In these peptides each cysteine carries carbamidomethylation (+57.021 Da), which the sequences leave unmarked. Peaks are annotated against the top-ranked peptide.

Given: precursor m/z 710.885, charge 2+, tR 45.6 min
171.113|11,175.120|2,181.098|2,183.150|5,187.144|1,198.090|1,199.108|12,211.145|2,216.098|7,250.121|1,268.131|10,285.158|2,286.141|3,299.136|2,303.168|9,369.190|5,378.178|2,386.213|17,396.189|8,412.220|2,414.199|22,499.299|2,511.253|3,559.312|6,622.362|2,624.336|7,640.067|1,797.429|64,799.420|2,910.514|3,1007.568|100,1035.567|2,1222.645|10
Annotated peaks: 175.120 = y1 +R | 386.213 = y3 +PN | 499.299 = y4 +I | 797.429 = y7 +PSN | 910.514 = y8 +I | 1007.568 = y9 +P | 1222.645 = y11 +SQ | 199.108 = b2 +PT | 286.141 = b3 +S | 414.199 = b4 +Q | 511.253 = b5 +P | 624.336 = b6 +I | 369.190 = y3-17 | 559.312 = y10-18^2 | 181.098 = b2-18 | 268.131 = b3-18 | 396.189 = b4-18 | 171.113 = a2 | 183.150 = PI-28 internal | 211.145 = PI internal | 216.098 = SQ internal | 299.136 = PSN internal | 412.220 = IPSN internal
Rank 1: PTSQPIPSNIPNR, probability 99%
Matched intensity: 93%
Protein: E3 ubiquitin-protein ligase RNF166 (RNF166, Q96A37)
Residues: 135-147
Protein's organism: Homo sapiens
Precursor neutral mass: 1419.755 Da
Residues whose order the peaks leave open: P1-T2, P7-N9, P11-N12

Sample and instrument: Source species: Homo sapiens. The fragments were produced by HCD.